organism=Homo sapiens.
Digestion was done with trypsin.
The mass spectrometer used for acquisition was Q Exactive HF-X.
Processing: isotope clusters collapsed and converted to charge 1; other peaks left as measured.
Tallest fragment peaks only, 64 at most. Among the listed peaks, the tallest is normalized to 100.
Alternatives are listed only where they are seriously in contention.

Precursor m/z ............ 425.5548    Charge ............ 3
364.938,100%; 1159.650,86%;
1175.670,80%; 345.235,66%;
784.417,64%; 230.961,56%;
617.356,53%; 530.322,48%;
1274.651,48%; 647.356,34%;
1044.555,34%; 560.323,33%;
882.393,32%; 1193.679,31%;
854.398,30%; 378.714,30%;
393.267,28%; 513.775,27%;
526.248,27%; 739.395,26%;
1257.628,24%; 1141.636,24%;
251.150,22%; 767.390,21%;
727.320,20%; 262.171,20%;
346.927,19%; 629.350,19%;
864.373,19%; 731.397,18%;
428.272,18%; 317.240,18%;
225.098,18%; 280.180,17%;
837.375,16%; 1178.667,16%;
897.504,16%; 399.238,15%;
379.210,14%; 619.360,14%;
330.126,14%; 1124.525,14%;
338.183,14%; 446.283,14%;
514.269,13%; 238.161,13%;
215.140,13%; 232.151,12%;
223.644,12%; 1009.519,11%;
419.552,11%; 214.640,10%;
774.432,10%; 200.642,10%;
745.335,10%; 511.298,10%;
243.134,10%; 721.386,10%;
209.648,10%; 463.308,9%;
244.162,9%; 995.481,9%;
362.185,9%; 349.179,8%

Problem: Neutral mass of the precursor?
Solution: (m/z − 1.00728) × 3 = 1273.643 Da.

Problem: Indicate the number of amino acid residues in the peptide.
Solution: A total of 10 residues.

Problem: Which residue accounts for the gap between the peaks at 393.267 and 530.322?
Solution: Observed difference: 137.055. Matching residue: histidine (H). Residue mass: 137.059.

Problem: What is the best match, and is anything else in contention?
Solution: R(+6)S(ph)LTNSHLEK(+4) - 0.99

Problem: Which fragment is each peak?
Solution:
223.644  b4-H3PO4++
232.151  b2-H3PO4
262.171  y2-H2O
280.180  y2
330.126  b2
338.183  internal SHL
345.235  b3-H3PO4
393.267  y3
419.552  parent-H2O+++
446.283  b4-H3PO4
513.775  b9-H3PO4++
526.248  b4-H2O
530.322  y4
560.323  b5-H3PO4
617.356  y5
647.356  b6-H3PO4
727.320  b6-H2O
731.397  y6
745.335  b6
784.417  b7-H3PO4
854.398  a7
864.373  b7-H2O
882.393  b7
897.504  b8-H3PO4
995.481  b8
1124.525  b9
1274.651  parent

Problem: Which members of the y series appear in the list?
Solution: y2, y3, y4, y5 and y6.

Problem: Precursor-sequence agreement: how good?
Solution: The computed m/z is 425.5548; the error is therefore +0.1 ppm.